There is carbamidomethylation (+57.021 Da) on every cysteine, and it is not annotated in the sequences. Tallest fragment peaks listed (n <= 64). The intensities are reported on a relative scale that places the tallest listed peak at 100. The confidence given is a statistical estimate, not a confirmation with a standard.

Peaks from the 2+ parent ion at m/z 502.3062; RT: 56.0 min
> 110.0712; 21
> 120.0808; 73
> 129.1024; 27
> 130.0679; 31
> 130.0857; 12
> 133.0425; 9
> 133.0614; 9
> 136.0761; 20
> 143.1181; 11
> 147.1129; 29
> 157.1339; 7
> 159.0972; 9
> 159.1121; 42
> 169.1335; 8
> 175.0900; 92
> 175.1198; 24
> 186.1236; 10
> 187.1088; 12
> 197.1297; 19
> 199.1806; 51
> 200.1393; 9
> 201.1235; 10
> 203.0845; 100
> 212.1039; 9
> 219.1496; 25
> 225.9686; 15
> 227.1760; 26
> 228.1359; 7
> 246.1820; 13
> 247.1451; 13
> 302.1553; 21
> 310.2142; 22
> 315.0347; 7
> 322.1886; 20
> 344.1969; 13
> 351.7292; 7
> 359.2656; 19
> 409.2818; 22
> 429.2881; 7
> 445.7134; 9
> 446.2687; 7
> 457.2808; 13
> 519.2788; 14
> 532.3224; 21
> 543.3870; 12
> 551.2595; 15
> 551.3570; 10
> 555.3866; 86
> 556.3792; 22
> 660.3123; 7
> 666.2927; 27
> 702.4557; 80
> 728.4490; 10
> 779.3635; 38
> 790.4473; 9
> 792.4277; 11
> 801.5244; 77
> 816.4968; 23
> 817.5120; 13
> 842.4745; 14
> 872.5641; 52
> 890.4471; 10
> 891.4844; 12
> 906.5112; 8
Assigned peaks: 120.08 (immonium F) | 129.10 (y1-H2O) | 130.09 (y1-NH3) | 147.11 (y1) | 169.13 (internal-PV-CO) | 175.09 (a2) | 197.13 (internal-PV) | 203.08 (b2) | 219.15 (internal-VF-CO) | 246.18 (y2) | 247.15 (internal-VF) | 302.16 (b3) | 310.21 (internal-PVI) | 344.20 (internal-VFP) | 351.73 (y6++) | 359.27 (y3) | 409.28 (internal-PVIV) | 457.28 (internal-FPVI) | 555.39 (y5) | 702.46 (y6) | 801.52 (y7) | 872.56 (y8)
Best candidate: MAVFPVIVK [almost certain]
Precursor mass error: +4.2 ppm | Explained intensity: 56% | Cleavages seen: 7 of 8 | Neutral mass: 1002.598 Da | Residues whose order the peaks leave open: P5-V6

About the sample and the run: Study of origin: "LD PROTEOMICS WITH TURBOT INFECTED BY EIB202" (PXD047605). Source species: Scophthalmus maximus. Experimental condition: material: liver lipid droplets; time: 48 hours post-injection; treatment: PBS injection (control). The protease used was trypsin. Recorded with HCD fragmentation (instrument: Q Exactive HF).